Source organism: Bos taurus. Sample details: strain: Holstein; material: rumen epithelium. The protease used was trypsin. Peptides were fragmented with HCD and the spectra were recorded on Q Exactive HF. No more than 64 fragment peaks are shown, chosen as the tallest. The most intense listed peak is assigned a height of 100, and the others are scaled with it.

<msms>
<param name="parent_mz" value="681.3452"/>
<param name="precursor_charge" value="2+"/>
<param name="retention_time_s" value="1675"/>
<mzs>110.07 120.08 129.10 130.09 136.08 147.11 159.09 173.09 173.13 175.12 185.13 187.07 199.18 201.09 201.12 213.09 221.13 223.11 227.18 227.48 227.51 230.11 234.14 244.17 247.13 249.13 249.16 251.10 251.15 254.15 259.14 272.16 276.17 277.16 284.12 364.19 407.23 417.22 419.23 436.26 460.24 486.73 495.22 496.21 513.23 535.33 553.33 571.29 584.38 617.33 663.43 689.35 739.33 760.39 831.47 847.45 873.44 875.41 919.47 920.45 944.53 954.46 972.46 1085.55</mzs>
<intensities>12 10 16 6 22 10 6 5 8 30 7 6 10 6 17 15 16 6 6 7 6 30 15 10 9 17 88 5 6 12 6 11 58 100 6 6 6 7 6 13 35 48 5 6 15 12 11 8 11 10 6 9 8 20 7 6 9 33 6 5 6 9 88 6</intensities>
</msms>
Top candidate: YLIPN(deam)ATQPESK (99%)
Mods: deamidation on N5
Chemical formula: C61H96N14O21
Bonds covered: 8 of 11
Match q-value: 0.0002
Observed mass: 1360.676 Da
Ion assignments:
y1-H2O: 129.10
y1-NH3: 130.09
immonium Y: 136.08
y1: 147.11
int. AT: 173.09
int. N(deam)A: 187.07
int. PN(deam): 213.09
int. TQ: 230.11
y2: 234.14
a2: 249.16
b2-H2O: 259.14
b2: 277.16
int. PN(deam)A: 284.12
y4: 460.24
y9²⁺: 486.73
y6: 689.35
y7: 760.39
y8: 875.41
y9-H2O: 954.46
y9: 972.46
y10: 1085.55